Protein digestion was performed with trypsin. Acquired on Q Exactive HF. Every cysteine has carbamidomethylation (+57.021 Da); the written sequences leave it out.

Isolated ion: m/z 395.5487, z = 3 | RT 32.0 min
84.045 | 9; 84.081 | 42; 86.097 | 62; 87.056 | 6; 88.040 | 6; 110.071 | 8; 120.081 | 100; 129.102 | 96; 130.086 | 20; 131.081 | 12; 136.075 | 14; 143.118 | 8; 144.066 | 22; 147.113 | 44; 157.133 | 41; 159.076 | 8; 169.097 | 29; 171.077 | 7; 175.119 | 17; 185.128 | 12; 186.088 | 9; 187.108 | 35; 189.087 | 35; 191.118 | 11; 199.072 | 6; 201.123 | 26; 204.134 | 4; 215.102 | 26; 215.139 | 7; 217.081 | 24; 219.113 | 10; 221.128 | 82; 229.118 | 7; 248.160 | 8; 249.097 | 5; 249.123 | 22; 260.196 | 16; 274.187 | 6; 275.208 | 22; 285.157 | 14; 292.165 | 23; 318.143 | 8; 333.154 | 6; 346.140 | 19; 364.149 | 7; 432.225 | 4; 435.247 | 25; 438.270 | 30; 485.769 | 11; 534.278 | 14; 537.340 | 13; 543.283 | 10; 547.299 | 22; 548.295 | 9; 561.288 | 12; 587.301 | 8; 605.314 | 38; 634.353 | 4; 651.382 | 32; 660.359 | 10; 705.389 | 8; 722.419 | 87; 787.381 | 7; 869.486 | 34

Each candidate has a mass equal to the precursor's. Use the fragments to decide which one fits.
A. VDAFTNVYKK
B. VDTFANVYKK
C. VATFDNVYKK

VDTFANVYKK, choice B.

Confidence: 99%
Assignments: Imm-F (120.08), y1-18 (129.10), y6 (722.42), y1 (147.11), Imm-K-17 (84.08), a2 (187.11), y7 (869.49), y5 (651.38), y3 (438.27), b2 (215.10), y7(2+) (435.25), y2 (275.21), y1-17 (130.09), int DTF-18 (346.14), int ANV (285.16), Imm-Y (136.08), y9-18(2+) (534.28), y4 (537.34), y8(2+) (485.77), y9(2+) (543.28), y6-17 (705.39), int DTF (364.15), int FAN (333.15), Imm-N (87.06), Imm-D (88.04), int FANV (432.23), y5-17 (634.35)